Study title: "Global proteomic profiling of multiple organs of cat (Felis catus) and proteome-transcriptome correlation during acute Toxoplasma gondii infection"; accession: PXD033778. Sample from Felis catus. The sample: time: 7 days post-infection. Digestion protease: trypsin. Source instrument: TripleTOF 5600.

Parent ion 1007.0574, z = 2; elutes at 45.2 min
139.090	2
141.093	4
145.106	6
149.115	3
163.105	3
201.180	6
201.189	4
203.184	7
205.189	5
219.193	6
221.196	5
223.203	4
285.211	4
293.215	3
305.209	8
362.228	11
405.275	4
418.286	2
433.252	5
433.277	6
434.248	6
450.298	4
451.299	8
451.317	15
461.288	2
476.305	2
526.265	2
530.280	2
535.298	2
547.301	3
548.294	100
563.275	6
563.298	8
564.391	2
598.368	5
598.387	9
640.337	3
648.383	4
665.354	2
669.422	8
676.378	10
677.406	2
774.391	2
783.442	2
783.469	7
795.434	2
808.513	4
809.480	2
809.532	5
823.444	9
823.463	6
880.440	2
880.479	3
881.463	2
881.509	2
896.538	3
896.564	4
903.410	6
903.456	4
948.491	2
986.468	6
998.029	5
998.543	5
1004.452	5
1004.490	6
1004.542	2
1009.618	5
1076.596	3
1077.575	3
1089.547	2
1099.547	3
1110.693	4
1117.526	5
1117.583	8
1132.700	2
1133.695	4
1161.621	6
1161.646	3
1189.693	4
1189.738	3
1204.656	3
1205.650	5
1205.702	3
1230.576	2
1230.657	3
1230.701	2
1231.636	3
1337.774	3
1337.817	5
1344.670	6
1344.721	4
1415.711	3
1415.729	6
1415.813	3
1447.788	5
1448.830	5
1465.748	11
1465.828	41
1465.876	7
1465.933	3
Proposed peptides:
1. [+304.2054]-GADPEETILNAFK[+304.2054], near certain
Calculated mass: 2012.1040 Da
Precursor error: -1.9 ppm
Explained intensity: 48%
Bonds covered: 11 of 12
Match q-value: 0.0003
Fragment matches:
mz,ion
548.294,b3
1465.828,y10
451.317,y1
362.228,b1
676.378,y9-NH3++
598.387,y2
305.209,tag ion
669.422,y3
1117.583,b8
783.469,y4
433.277,b2
1415.729,b11
1004.490,b7
1344.670,b10
986.468,b7-H2O
998.543,prec-NH3++
1447.788,y10-H2O
1009.618,y6
1110.693,y7
405.275,a2
1230.657,b9
896.538,y5
1099.547,b8-H2O
530.280,b3-H2O
774.391,b5